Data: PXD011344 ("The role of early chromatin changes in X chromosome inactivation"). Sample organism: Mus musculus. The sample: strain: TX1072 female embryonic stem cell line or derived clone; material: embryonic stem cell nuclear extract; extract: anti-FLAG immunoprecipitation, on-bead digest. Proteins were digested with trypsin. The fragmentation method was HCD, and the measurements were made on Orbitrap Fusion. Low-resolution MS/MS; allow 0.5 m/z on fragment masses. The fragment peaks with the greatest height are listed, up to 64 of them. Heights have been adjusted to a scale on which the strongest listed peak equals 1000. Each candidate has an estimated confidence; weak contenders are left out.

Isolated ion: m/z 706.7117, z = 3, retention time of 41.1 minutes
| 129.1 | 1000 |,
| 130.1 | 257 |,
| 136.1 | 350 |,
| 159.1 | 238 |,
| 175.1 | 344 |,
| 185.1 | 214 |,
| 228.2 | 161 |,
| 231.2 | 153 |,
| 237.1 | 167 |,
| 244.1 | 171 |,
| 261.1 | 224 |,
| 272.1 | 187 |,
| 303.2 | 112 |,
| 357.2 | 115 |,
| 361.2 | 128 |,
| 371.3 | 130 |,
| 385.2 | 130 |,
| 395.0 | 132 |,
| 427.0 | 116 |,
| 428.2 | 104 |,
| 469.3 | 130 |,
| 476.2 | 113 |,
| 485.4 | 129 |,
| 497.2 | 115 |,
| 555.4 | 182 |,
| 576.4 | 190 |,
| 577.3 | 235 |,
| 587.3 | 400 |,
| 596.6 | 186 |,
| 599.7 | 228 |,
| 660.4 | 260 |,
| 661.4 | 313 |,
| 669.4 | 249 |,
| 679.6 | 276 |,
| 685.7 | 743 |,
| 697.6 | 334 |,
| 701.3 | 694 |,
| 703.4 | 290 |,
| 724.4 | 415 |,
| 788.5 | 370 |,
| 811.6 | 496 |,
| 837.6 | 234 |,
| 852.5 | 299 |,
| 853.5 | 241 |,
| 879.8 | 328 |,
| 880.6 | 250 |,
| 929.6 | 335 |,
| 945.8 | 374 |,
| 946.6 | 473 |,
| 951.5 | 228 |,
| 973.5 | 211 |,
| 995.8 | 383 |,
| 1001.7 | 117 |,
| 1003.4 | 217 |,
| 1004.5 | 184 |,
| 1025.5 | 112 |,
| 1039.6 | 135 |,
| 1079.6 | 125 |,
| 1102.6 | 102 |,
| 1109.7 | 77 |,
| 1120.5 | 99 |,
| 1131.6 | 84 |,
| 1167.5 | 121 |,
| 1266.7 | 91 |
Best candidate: KVEAQLQELQVKFSEGER
Estimated probability: 0.99
Chemical formula: C92H152N26O31
Monoisotopic mass: 2117.1117 Da
Precursor mass error: +0.7 ppm
Share of listed intensity explained: 27%
Organism: Mus musculus
Observed mass: 2117.113 Da
Order not fixed by the main ion series: A4-L6, E8-L9, S14-E15, G16-E17
Explained peaks: 175.1 -> y1, 228.2 -> b2, 357.2 -> b3, 361.2 -> y3, 427.0 -> y7++, 476.2 -> y8++, 577.3 -> y5, 661.4 -> y11++, 669.4 -> b6, 724.4 -> y6, 852.5 -> y7, 879.8 -> b15++, 945.8 -> y16++, 951.5 -> y8, 995.8 -> y17++, 1039.6 -> b9, 1079.6 -> y9, 1167.5 -> b10, 1266.7 -> b11